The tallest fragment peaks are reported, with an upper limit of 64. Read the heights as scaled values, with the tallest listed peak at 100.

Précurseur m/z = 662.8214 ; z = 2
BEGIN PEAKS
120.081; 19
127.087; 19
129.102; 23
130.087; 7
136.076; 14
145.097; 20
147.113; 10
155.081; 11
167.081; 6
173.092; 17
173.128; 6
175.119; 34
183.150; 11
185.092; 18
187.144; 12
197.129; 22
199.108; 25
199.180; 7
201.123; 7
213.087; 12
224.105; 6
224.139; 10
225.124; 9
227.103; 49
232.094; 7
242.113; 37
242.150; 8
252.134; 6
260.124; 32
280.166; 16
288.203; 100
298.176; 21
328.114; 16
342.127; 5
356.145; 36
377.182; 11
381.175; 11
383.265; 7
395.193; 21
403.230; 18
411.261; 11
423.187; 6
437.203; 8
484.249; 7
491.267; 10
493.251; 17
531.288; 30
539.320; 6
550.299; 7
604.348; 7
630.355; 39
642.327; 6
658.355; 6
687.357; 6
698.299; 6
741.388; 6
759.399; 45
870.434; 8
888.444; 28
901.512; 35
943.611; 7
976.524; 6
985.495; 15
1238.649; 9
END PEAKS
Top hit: (-17.03)-QIDPEEVQDLR - 0.99
Chemical formula: C56H89N15O22 | Monoisotopic mass: 1323.6307 Da | Bonds covered: 9 of 10 | From protein: TOG domain-containing protein (PTSG_07596, F2UH81) | Position in protein: 138-148 | Taxon: Salpingoeca rosetta | Residues whose order the peaks leave open: Q1-I2
Matched peaks:
175.12 → y1
197.13 → a2
225.12 → b2
288.20 → y2
342.13 → int. DPE
356.15 → int. PEE
403.23 → y3
437.20 → b4
484.25 → y8-H2O++
493.25 → y8++
531.29 → y4
630.36 → y5
698.30 → int. PEEVQD
741.39 → y6-H2O
759.40 → y6
870.43 → y7-H2O
888.44 → y7
985.50 → y8

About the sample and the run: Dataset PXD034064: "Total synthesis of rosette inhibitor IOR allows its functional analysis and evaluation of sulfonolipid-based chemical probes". The enzyme used for digestion was trypsin.